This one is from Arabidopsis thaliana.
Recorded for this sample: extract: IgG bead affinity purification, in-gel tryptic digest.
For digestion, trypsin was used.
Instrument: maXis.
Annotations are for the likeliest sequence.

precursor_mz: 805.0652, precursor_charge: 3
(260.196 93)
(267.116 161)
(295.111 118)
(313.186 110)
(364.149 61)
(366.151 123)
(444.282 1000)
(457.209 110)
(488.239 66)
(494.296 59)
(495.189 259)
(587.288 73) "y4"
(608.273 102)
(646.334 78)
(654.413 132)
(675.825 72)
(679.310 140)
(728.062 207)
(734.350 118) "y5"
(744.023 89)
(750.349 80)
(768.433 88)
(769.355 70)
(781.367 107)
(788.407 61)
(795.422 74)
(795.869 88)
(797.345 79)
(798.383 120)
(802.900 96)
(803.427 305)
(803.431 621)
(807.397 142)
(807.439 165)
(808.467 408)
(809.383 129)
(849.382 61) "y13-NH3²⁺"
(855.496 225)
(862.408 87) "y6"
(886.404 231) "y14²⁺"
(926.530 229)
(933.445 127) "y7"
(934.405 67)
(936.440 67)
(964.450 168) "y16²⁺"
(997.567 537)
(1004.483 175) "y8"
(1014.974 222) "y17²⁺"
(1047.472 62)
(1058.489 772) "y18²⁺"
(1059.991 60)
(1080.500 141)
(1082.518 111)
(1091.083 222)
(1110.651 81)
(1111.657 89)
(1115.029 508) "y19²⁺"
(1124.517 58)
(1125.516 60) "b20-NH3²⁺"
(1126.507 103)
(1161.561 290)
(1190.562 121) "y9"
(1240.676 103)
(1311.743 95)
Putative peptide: AIISTGVGQHQMWAAQFYNYK - 0.99
PTMs: none
Formula: C111H161N29O30S
Theoretical neutral mass: 2412.1685 Da
Precursor error: +2.2 ppm
Share of listed intensity explained: 25%
Backbone bonds with an ion: 11 of 20
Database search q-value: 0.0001
Observed mass: 2412.174 Da
Residues the ladder does not order: A1-I2, G6-V7, G8-M12, Y18-K21